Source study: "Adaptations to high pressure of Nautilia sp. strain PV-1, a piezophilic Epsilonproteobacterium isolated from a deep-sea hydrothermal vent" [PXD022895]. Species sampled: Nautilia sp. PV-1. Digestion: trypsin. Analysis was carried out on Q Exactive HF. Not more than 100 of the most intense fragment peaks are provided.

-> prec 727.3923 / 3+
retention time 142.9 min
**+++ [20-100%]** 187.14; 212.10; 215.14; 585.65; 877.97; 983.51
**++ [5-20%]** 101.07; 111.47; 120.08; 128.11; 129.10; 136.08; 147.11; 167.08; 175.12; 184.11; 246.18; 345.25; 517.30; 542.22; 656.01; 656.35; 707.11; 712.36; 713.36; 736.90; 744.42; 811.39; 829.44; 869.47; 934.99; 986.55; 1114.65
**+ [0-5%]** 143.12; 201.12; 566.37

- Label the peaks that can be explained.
  y1 = 147.11, y2 = 246.18, y3 = 345.25, y5 = 517.30, y7 = 744.42, y9 = 986.55, y10 = 1114.65, y14 2+ = 829.44, y15 2+ = 877.97, y16 2+ = 934.99, y17 2+ = 983.51, y17 3+ = 656.01, b2 = 215.14, y1-H2O = 129.10, a2 = 187.14, internal-PN-CO = 184.11, internal-PN = 212.10, internal-PWEE = 542.22

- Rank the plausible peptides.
  TLPNPWEEVKELNIGDVVK [0.99]